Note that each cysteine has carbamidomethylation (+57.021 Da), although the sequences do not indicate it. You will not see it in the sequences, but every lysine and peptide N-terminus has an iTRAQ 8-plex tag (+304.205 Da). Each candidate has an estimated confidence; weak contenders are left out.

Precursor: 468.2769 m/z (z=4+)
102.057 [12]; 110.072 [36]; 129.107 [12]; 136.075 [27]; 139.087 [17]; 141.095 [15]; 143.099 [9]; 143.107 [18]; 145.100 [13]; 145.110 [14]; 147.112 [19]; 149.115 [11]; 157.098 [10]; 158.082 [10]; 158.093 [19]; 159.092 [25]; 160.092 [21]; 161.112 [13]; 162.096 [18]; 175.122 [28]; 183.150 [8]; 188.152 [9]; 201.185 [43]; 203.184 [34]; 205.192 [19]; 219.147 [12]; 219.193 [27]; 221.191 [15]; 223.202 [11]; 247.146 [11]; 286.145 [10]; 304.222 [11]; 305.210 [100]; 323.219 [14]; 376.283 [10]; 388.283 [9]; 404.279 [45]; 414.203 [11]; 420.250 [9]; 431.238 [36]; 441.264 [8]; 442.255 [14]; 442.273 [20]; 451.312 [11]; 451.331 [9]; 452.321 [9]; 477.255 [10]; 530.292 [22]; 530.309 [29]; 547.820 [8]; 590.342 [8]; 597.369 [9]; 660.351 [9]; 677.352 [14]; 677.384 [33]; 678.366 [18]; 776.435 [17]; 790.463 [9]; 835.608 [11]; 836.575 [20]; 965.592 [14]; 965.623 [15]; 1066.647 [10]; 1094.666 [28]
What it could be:
  VKEEVFVQQR, probability 99%
Mods: only the fixed ones | Elemental formula: C70[13C]14H140N22[15N]2O23 | Cleavages seen: 8 of 9 | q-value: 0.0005 | From protein: von Willebrand factor (VWF, A0ABI7ZWC1) | Residues: 2607-2616 | Protein's organism: Felis catus | Precursor neutral mass: 1869.078 Da
Fragment annotation: {"158.093": "y1-NH3", "175.122": "y1", "286.145": "y2-NH3", "305.210": "tag ion", "376.283": "a1", "404.279": "b1", "414.203": "y3-NH3", "431.238": "y3", "530.309": "y4", "597.369": "b5 2+", "660.351": "y5-NH3", "677.384": "y5", "776.435": "y6", "790.463": "int. KEEV", "836.575": "b2", "965.623": "b3", "1094.666": "b4"}

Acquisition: Origin (species): Felis catus. Sample details: time: 7 days post-infection. Protein cleavage by trypsin. Mass spectrometer used: TripleTOF 5600.